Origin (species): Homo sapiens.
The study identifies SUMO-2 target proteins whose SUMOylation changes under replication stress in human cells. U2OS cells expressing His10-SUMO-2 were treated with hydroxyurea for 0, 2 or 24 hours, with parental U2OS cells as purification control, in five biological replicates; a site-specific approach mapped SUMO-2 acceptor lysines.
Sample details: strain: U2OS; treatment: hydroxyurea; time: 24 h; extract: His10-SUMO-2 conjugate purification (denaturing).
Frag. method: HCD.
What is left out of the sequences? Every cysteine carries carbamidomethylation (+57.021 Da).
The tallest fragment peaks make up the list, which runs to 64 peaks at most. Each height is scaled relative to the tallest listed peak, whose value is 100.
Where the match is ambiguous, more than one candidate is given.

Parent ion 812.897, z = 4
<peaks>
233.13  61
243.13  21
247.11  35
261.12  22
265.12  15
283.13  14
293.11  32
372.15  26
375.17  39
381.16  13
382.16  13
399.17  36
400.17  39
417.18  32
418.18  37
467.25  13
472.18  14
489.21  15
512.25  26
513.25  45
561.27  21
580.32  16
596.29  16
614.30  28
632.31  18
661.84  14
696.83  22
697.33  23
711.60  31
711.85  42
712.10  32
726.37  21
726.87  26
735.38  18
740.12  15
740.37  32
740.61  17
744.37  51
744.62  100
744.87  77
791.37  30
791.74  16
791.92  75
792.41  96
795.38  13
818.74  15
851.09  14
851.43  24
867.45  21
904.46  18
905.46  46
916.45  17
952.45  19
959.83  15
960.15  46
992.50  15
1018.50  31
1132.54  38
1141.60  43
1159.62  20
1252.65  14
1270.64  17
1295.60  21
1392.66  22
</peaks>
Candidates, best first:
1. [Gln->pyro-Glu]-QYPYNNLYLERGGDPSKEPERVVHYEI	90%
Calculated mass: 3247.5574 Da
Matched intensity: 36%
Bonds covered: 9 of 26
Source protein: NADH dehydrogenase [ubiquinone] 1 beta subcomplex subunit 8, mitochondrial (NDUFB8, O95169)
Organism: Homo sapiens
Observed mass: 3247.559 Da
What each peak is: 243.13 = y2-H2O; 247.11 = a2; 372.15 = b3; 561.27 = y4; 744.37 = y25⁴⁺; 744.62 = y25⁴⁺ iso1; 744.87 = y25⁴⁺ iso2; 791.74 = y20³⁺; 791.92 = y13²⁺; 792.41 = y13²⁺ iso1; 867.45 = y22³⁺; 905.46 = y23³⁺; 959.83 = y24³⁺; 1141.60 = y9; 1252.65 = y10-H2O; 1270.64 = y10